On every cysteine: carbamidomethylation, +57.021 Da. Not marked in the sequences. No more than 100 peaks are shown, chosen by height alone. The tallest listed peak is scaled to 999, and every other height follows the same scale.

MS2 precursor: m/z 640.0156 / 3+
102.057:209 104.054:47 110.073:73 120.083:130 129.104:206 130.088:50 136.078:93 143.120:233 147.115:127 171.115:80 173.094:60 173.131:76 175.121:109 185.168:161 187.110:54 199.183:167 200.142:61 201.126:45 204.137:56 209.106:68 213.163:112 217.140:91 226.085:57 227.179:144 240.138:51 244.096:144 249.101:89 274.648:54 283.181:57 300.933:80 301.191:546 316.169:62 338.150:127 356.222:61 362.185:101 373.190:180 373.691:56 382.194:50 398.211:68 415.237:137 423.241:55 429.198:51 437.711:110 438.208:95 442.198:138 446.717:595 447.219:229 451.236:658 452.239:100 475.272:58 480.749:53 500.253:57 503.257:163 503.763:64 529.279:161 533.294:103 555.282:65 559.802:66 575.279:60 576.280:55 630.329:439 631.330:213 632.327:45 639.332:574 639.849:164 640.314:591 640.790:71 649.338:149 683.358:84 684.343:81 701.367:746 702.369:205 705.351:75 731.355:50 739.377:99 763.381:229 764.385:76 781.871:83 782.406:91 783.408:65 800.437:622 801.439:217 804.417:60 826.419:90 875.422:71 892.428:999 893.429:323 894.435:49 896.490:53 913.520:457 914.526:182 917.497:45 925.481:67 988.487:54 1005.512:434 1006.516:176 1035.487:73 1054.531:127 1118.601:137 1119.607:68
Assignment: HAEIPTNEILVATNNPGK
How sure: 99%
Also possible: none found
PTMs: none | Calculated mass: 1916.9956 Da | Precursor mass error: +15.3 ppm | Intensity explained: 75% | Backbone bonds with an ion: 16 of 17 | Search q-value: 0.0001 | Species: Carnobacterium maltaromaticum | Observed mass: 1917.025 Da | Order not fixed by the main ion series: H1-A2
Peak assignments: y1 147.12 | y2 204.14 | y3 301.19 | y4 415.24 | y5 529.28 | y6 630.33 | y7 701.37 | y8 800.44 | y9 913.52 | b2 209.11 | b3 338.15 | b4 451.24 | b5^2 274.65 | b6 649.34 | b7 763.38 | b7^2 382.19 | b8 892.43 | b8^2 446.72 | b9 1005.51 | b9^2 503.26 | b10 1118.60 | b10^2 559.80 | y1-H2O 129.10 | y1-NH3 130.09 | y2-NH3 187.11 | y3-H2O 283.18 | y4-NH3 398.21 | y7-H2O 683.36 | y7-NH3 684.34 | y9-NH3 896.49 | b6-H2O^2 316.17 | b7-H2O^2 373.19 | b8-H2O^2 437.71 | b9-NH3 988.49 | a4 423.24 | internal-VA-CO 143.12 | internal-VA 171.12 | internal-AT 173.09 | internal-LV-CO 185.17 | internal-IL-CO 199.18 | internal-LV 213.16 | internal-NE-H2O 226.09 | internal-IL 227.18 | internal-NE 244.10 | internal-EIL 356.22 | internal-PTNE 442.20 | internal-PTNEI 555.28 | imm(E) 102.06 | imm(H) 110.07 | b7-H2O^2 13C 373.69 | b8^2 13C 447.22 | b4 13C 452.24 | b9^2 13C 503.76 | y6 13C 631.33 | y7 13C 702.37 | b7 13C 764.39 | y8 13C 801.44 | b8 13C 893.43 | b8 13C2 894.44 | y9 13C 914.53 | b9 13C 1006.52 | b10 13C 1119.61

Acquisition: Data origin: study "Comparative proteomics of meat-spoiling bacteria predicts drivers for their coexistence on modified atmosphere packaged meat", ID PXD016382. Sample details: material: bacterial cells; medium: meat simulation medium; time: exponential growth phase. Proteolysis: trypsin. Spectra from Q Exactive HF-X, fragmentation method HCD.